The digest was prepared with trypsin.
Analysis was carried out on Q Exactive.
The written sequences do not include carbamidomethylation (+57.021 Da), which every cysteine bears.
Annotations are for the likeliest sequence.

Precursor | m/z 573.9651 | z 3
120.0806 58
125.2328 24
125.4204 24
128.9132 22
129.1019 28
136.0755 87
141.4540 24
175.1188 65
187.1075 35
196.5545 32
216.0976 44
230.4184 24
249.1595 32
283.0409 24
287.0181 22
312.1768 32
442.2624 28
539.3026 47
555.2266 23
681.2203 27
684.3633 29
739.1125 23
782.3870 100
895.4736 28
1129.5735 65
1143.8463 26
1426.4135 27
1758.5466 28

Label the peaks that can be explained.
| m/z | ion |
|---|---|
| 120.0806 | F immonium |
| 136.0755 | Y immonium |
| 175.1188 | y1 |
| 187.1075 | b2 |
| 216.0976 | int(SQ) |
| 312.1768 | y2 |
| 539.3026 | y4 |
| 782.3870 | y6 |
| 895.4736 | y7 |
| 1129.5735 | y9 |

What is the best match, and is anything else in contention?
VSQYLSFINENIHR, probability 0.99

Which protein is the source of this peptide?
Tryptase-like (LOC115574953, A0A671U7T3), residues 259 to 272.